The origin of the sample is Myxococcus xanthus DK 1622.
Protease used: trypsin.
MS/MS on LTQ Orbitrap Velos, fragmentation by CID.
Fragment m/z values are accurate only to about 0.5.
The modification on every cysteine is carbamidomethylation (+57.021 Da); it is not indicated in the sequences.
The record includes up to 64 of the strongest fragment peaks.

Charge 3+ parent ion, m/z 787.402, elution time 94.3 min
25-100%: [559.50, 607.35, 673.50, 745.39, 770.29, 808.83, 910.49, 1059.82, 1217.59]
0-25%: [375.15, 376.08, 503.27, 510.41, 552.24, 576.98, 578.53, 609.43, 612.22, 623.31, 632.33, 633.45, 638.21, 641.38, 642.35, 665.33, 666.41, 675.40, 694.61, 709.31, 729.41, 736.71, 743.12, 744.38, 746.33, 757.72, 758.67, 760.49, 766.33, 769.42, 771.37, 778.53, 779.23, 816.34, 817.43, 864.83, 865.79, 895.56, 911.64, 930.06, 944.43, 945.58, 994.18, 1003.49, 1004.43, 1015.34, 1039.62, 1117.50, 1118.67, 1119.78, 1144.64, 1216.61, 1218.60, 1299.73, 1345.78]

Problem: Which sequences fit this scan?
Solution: YPDTASGLQALVEAQALEQMPK
Est. probability: 0.99

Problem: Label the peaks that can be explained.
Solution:
b16^2 808.83
b13^2 673.50
y6 745.39
b11^2 559.50
y14^2 778.53
y5 632.33
b14^2 709.31
b10 1004.43
y4 503.27
y3 375.15
y7 816.34
b11 1117.50
y6 M+1 746.33
b11 M+1 1118.67
b12 1216.61
y8 944.43
b13 1345.78
y10 1144.64